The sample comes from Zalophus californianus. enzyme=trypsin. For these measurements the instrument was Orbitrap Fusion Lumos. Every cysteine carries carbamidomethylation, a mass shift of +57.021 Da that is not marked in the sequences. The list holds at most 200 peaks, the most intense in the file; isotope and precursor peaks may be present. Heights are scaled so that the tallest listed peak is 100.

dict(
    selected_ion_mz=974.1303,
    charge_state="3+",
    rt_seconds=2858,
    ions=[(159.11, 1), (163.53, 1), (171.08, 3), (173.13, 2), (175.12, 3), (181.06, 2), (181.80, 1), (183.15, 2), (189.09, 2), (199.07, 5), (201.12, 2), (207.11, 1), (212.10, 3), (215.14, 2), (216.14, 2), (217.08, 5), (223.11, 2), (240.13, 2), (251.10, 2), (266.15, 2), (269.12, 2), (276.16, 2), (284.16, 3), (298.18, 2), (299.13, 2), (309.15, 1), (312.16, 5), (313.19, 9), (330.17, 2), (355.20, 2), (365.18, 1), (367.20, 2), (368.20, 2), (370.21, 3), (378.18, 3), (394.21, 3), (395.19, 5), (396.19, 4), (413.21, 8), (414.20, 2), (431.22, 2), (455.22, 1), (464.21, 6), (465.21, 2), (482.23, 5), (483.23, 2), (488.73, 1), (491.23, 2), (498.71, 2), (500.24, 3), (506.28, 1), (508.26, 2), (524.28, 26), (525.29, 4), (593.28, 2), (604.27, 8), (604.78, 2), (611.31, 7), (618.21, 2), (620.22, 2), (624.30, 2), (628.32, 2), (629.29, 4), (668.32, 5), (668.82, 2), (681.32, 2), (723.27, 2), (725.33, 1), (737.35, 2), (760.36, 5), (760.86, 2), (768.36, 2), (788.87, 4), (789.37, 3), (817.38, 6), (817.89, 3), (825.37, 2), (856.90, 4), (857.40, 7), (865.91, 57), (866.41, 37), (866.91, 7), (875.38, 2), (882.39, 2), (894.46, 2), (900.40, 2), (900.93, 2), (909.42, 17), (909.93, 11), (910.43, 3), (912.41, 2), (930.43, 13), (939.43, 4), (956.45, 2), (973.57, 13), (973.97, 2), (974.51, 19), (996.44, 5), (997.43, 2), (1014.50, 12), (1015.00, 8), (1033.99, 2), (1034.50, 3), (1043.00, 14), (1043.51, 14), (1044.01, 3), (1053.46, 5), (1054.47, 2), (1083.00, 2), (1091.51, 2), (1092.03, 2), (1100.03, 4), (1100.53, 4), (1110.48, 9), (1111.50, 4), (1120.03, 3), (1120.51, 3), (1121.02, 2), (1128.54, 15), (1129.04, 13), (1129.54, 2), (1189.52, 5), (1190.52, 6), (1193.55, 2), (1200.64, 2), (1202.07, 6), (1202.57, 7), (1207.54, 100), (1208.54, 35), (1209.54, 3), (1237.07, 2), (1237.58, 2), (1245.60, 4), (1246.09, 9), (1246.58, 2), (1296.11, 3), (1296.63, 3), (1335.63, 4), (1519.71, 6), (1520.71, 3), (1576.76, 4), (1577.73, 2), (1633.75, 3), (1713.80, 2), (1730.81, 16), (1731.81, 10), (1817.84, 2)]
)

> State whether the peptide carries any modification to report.
No, none to report.

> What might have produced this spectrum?
1) ESLTSFGNGPLSPGGPSKPGGGGGGSGSSSTSR	very strong

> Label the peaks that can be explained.
internal SL-CO = 173.13 | y1 = 175.12 | a2 = 189.09 | b2-H2O = 199.07 | internal SL = 201.12 | internal PGG = 212.10 | internal LT = 215.14 | internal SK = 216.14 | b2 = 217.08 | internal NGP = 269.12 | internal PLS = 298.18 | internal SPGG = 299.13 | internal PGGP = 309.15 | b3-H2O = 312.16 | internal PSK = 313.19 | b3 = 330.17 | internal GPLS = 355.20 | internal GPSK = 370.21 | internal PGGPS = 396.19 | b4-H2O = 413.21 | b4 = 431.22 | b5-H2O = 500.24 | internal PGGPSK = 524.28 | internal PGGPSK iso1 = 525.29 | y15^2+ = 604.27 | y6 = 624.30 | y16^2+ = 668.32 | y16^2+ iso1 = 668.82 | y7 = 681.32 | y18^2+ = 760.36 | y18^2+ iso1 = 760.86 | y8 = 768.36 | y19^2+ = 788.87 | y20^2+ = 817.38 | y20^2+ iso1 = 817.89 | y9 = 825.37 | y21-H2O^2+ = 856.90 | y21-NH3^2+ = 857.40 | y21^2+ = 865.91 | y21^2+ iso1 = 866.41 | y21^2+ iso2 = 866.91 | y10 = 882.39 | y22^2+ = 909.42 | y22^2+ iso1 = 909.93 | y22^2+ iso2 = 910.43 | y11 = 939.43 | y12 = 996.44 | y12 iso1 = 997.43 | y24^2+ = 1014.50 | y24^2+ iso1 = 1015.00 | y25-H2O^2+ = 1033.99 | y25-NH3^2+ = 1034.50 | y25^2+ = 1043.00 | y25^2+ iso1 = 1043.51 | y25^2+ iso2 = 1044.01 | y13 = 1053.46 | y13 iso1 = 1054.47 | y26-NH3^2+ = 1091.51 | y26^2+ = 1100.03 | y26^2+ iso1 = 1100.53 | y14 = 1110.48 | y27-NH3^2+ = 1120.03 | y27^2+ = 1128.54 | y27^2+ iso1 = 1129.04 | y27^2+ iso2 = 1129.54 | y15-H2O = 1189.52 | y15-NH3 = 1190.52 | y28-NH3^2+ = 1193.55 | y28^2+ = 1202.07 | y28^2+ iso1 = 1202.57 | y15 = 1207.54 | y15 iso1 = 1208.54 | y15 iso2 = 1209.54 | y29-NH3^2+ = 1237.07 | y29^2+ = 1245.60 | y29^2+ iso1 = 1246.09 | y29^2+ iso2 = 1246.58 | y30^2+ = 1296.11 | y16 = 1335.63 | y18 = 1519.71 | y18 iso1 = 1520.71 | y20 = 1633.75 | y21-NH3 = 1713.80 | y21 = 1730.81 | y21 iso1 = 1731.81 | y22 = 1817.84

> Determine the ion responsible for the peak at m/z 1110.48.
At m/z 1110.48 the ion is y14, which denotes the last 14 residues (GGGGGGSGSSSTSR), charge 1+.

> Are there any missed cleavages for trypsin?
Zero missed sites.

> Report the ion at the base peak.
The annotation at m/z 1207.54 is y15, which stands for the last 15 residues (PGGGGGGSGSSSTSR), charge 1+.